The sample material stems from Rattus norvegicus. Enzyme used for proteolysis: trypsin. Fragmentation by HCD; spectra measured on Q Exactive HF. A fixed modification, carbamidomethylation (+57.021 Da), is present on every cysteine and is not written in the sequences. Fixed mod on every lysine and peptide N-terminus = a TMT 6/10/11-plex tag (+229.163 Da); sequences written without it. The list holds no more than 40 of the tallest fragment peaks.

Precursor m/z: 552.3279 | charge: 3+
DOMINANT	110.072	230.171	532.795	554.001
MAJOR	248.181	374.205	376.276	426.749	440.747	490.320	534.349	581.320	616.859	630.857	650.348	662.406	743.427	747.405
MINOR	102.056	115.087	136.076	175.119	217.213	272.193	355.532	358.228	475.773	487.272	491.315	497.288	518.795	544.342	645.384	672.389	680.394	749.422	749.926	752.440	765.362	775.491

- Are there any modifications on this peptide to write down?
  Negative.

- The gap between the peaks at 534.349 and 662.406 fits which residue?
  Here the gap is 128.057, a match for glutamine (Q) with its residue mass of 128.059.

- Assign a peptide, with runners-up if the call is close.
  QSVQAHLQGTK
Probability correct: 0.99

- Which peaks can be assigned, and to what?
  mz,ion
110.07,imm(H)
230.17,whole tag
358.23,b1
376.28,y1
440.75,b6++
497.29,b7++
534.35,y3
581.32,b9-NH3++
645.38,y4-NH3
662.41,y4
672.39,b4
743.43,b5
775.49,y5

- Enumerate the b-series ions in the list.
  b1, b4, b5, b6 and b7.